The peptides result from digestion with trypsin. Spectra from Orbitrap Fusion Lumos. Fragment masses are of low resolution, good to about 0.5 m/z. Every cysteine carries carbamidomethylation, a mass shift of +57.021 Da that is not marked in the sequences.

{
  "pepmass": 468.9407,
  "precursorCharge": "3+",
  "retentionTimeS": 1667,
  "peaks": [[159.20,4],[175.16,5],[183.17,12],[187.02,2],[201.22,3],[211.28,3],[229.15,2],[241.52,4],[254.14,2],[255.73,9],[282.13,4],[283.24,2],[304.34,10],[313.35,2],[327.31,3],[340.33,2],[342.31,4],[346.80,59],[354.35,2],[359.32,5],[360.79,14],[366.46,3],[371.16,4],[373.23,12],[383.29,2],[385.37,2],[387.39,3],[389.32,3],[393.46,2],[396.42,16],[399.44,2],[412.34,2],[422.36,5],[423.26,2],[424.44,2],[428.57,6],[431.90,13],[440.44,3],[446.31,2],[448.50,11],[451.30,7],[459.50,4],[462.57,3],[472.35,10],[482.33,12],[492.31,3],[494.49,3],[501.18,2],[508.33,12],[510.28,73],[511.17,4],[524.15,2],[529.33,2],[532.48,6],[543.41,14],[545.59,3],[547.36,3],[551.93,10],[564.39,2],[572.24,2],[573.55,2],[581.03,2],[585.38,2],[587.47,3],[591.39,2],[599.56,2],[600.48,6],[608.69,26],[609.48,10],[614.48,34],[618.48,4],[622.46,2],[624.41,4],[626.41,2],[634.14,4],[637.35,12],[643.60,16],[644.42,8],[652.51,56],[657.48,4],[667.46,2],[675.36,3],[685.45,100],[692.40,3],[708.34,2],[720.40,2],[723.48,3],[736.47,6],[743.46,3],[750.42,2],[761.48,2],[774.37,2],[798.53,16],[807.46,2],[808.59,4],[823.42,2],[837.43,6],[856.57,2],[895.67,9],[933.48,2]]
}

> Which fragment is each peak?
{"175.16": "y1 +R", "359.32": "y3 +LA", "472.35": "y4 +I", "543.41": "y5 +A", "614.48": "y6 +A", "685.45": "y7 +A", "798.53": "y8 +I", "895.67": "y9 +P", "448.50": "y9^2", "373.23": "b3 +RSE", "510.28": "b4 +H", "255.73": "b4^2", "304.34": "b5^2 +P", "720.40": "b6 +I", "360.79": "b6^2", "396.42": "b7^2 +A", "431.90": "b8^2 +A", "933.48": "b9 +A", "492.31": "b4-18", "482.33": "a4", "511.17": "b4+i"}

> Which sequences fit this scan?
RSEHPIAAAILAR, high

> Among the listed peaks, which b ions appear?
b3, b4, b5, b6, b7, b8 and b9.

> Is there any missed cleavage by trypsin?
Missed after R1; count 1.

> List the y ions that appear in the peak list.
y1, y3, y4, y5, y6, y7, y8 and y9.